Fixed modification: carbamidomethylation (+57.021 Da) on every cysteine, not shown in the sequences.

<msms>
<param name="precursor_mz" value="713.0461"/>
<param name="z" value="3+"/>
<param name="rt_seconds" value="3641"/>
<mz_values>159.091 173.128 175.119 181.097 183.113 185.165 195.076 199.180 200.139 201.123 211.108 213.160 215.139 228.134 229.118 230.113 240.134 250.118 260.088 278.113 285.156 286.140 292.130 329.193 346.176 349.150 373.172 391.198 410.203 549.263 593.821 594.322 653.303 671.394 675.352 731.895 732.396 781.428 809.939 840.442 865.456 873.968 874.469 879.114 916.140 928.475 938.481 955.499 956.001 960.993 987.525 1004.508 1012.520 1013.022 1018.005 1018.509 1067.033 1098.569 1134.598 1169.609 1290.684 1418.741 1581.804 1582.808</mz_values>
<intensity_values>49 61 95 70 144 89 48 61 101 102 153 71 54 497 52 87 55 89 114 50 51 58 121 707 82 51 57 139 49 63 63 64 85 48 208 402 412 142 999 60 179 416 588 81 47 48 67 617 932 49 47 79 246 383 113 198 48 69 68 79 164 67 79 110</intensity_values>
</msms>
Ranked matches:
  INYQGVLYAGLMLTRDGPR - 99%
Modifications: none | Calculated monoisotopic mass: 2136.1150 Da | Precursor error: +0.7 ppm | Share of listed intensity explained: 76% | Bonds covered: 9 of 18 | Precursor neutral mass: 2136.116 Da
Ion assignments:
m/z 175.12: y1
m/z 185.17: internal-VL-CO
m/z 200.14: a2
m/z 211.11: b2-NH3
m/z 213.16: internal-VL
m/z 215.14: internal-LT
m/z 228.13: b2
m/z 250.12: internal-NY-CO
m/z 278.11: internal-NY
m/z 285.16: internal-QGV
m/z 292.13: internal-YQ
m/z 329.19: y3
m/z 349.15: internal-YQG
m/z 391.20: b3
m/z 593.82: y11++
m/z 594.32: y11++ iso1
m/z 675.35: b6
m/z 731.90: y13++
m/z 732.40: y13++ iso1
m/z 781.43: y14++
m/z 809.94: y15++
m/z 865.46: y16-NH3++
m/z 873.97: y16++
m/z 874.47: y16++ iso1
m/z 955.50: y17++
m/z 956.00: y17++ iso1
m/z 1012.52: y18++
m/z 1013.02: y18++ iso1
m/z 1098.57: y10-NH3
m/z 1169.61: y11-NH3
m/z 1418.74: b13-H2O

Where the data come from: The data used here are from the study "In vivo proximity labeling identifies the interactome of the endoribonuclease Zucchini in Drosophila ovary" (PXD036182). Taxonomy: Drosophila melanogaster. Recorded for this sample: material: ovary; genotype: transgenic Zucchini-TurboID; treatment: bait: Zucchini-TurboID; extract: streptavidin-enriched biotinylated peptides. Protease for the digest: trypsin. Fragmentation by HCD; spectra measured on Orbitrap Eclipse.